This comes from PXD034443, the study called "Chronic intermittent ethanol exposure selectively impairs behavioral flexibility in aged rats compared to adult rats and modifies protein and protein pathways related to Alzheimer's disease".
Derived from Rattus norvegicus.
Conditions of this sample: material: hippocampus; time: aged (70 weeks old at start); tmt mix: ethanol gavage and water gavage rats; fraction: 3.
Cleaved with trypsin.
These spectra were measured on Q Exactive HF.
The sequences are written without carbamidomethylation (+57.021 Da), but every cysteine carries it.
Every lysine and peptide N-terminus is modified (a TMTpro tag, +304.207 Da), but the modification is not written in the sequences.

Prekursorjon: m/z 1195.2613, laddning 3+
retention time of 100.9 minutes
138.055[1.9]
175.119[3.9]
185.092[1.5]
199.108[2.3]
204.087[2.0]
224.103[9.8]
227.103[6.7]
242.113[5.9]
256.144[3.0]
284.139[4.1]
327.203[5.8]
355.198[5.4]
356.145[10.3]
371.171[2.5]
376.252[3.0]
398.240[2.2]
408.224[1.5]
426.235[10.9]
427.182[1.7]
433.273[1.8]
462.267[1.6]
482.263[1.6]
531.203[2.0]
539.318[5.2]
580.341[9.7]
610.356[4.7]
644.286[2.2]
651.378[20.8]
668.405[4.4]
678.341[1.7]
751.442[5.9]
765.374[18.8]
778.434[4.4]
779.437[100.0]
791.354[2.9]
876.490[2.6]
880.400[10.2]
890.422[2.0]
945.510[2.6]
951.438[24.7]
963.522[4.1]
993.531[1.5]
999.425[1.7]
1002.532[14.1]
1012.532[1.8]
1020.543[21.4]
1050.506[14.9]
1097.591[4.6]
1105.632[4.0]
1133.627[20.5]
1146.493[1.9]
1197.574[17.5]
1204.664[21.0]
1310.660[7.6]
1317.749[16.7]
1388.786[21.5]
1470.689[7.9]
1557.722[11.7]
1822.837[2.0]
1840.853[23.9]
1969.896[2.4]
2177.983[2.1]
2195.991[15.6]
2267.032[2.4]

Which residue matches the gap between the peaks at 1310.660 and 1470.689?
Here the gap is 160.029, a match for cysteine (C) with carbamidomethylation with its residue mass of 160.031.

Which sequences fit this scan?
AGFAQPSGLALAPEEPWSCLFVADSESSTVR 99%

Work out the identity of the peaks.
175.119: y1, 185.092: internal-PS, 199.108: internal-PE-CO, 224.103: internal-PSG-H2O, 227.103: internal-PE, 242.113: internal-PSG, 256.144: internal-PW-CO, 284.139: internal-PW, 355.198: internal-PSGL, 356.145: internal-PEE, 371.171: internal-PWS, 376.252: b1, 426.235: internal-PSGLA, 427.182: internal-APEE, 433.273: b2, 462.267: y4, 531.203: internal-PWSC, 539.318: internal-PSGLAL, 580.341: b3, 644.286: internal-PWSCL, 651.378: b4, 678.341: y6, 751.442: a5, 765.374: y7, 779.437: b5, 791.354: internal-PWSCLF, 876.490: b6, 880.400: y8, 945.510: b7-H2O, 951.438: y9, 963.522: b7, 1002.532: b8-H2O, 1020.543: b8, 1050.506: y10, 1105.632: a9, 1133.627: b9, 1197.574: y11, 1204.664: b10, 1310.660: y12, 1317.749: b11, 1388.786: b12, 1470.689: y13, 1557.722: y14, 1822.837: y16-H2O, 1840.853: y16, 1969.896: y17, 2177.983: y19-H2O, 2195.991: y19, 2267.032: y20

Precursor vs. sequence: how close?
The calculated m/z is 1195.2615, so the error is -0.1 ppm.

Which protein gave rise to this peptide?
NHL repeat containing 2 (Nhlrc2, A0ABK0M4I3), residues 407 to 437.